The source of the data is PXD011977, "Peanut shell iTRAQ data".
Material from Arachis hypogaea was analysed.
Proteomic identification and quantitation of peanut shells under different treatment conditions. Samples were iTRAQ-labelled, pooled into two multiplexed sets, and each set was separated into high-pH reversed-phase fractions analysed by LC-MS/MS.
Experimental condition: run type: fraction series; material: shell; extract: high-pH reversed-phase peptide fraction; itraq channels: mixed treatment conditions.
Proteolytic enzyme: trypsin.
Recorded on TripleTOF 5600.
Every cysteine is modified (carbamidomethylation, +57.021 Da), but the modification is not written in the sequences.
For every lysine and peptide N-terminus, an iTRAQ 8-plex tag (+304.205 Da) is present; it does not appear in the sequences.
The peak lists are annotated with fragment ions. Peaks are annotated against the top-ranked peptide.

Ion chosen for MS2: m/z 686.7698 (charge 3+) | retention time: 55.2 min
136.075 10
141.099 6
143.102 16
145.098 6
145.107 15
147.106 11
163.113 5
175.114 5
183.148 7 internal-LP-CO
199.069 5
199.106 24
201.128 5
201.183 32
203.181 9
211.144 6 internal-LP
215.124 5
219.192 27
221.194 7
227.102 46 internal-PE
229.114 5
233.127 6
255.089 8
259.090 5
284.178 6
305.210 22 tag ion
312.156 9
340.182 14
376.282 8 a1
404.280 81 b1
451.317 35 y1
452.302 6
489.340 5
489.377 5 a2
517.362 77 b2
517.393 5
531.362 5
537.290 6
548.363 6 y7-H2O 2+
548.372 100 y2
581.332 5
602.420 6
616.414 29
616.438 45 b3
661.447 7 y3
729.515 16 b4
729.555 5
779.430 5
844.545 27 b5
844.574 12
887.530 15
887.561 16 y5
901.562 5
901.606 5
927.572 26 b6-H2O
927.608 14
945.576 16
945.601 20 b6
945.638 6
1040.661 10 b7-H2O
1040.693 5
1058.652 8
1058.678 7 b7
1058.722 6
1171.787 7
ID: VIVLDTLLPEIPK
How sure: 0.99
Formula: C83[13C]14H168N20[15N]2O25
Theoretical neutral mass: 2057.2961 Da
Share of listed intensity explained: 57%
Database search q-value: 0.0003